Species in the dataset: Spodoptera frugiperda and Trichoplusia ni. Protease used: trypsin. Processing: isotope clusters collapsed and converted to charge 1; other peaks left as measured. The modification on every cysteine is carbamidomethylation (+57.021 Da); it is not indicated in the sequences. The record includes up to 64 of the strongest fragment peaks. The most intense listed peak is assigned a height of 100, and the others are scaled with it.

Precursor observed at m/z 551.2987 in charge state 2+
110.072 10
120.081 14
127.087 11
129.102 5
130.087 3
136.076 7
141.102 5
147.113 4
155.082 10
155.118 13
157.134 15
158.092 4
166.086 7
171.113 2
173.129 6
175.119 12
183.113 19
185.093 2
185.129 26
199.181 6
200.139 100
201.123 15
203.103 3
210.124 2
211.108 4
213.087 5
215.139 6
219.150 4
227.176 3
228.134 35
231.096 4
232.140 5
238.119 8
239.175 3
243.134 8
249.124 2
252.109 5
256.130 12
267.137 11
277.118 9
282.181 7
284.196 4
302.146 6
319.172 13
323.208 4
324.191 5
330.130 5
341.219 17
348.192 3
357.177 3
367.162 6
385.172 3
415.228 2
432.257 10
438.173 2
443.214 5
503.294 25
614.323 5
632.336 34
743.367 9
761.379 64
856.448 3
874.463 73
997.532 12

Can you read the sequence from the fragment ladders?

A neutral mass of 1100.583 Da follows from the precursor at m/z 551.2987 with charge 2+.

Here is the y series, read from the C-terminus and starting from water plus a proton (19.018):
y1 175.119: +156.101 = R
y2 232.140: +57.021 = G
y3 319.172: +87.032 = S
y4 432.257: +113.085 = L/I
y5 503.294: +71.037 = A
y6 632.336: +129.042 = E
y7 761.379: +129.043 = E
y8 874.463: +113.084 = L/I
From the end of the y ladder to the whole peptide (MH+): 227.13 = perhaps A + R, or L/I + N, or Q + V (order unknown)

b ions in order from the N-terminus, measured from a proton (1.007):
b2 228.134: +227.127 = perhaps A + R, or L/I + N, or Q + V (order unknown)
b3 341.219: +113.085 = L/I

Reading, N- to C-terminus: <227.127>LEEALSGR (unresolved stretches are given as masses). Read L as L or I.

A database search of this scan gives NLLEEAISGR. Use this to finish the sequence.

NL accounts for the 227.127 gap (calc. 227.127).
Calculated mass 1100.583 Da; observed 1100.583 Da.

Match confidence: high
Interpreted peaks: 157.134 -> int(AI-CO), 158.092 -> y1-NH3, 173.129 -> int(IS-CO), 175.119 -> y1, 183.113 -> int(IS-H2O), 185.129 -> int(AI), 199.181 -> int(LL-CO), 200.139 -> a2, 201.123 -> int(IS), 210.124 -> b2-H2O, 211.108 -> b2-NH3, 215.139 -> int(LE-CO), 227.176 -> int(LL), 228.134 -> b2, 232.140 -> y2, 243.134 -> int(LE), 302.146 -> y3-NH3, 319.172 -> y3, 323.208 -> b3-H2O, 324.191 -> b3-NH3, 330.130 -> int(EEA), 341.219 -> b3, 415.228 -> y4-NH3, 432.257 -> y4, 443.214 -> int(LEEA), 503.294 -> y5, 614.323 -> y6-H2O, 632.336 -> y6, 743.367 -> y7-H2O, 761.379 -> y7, 856.448 -> y8-H2O, 874.463 -> y8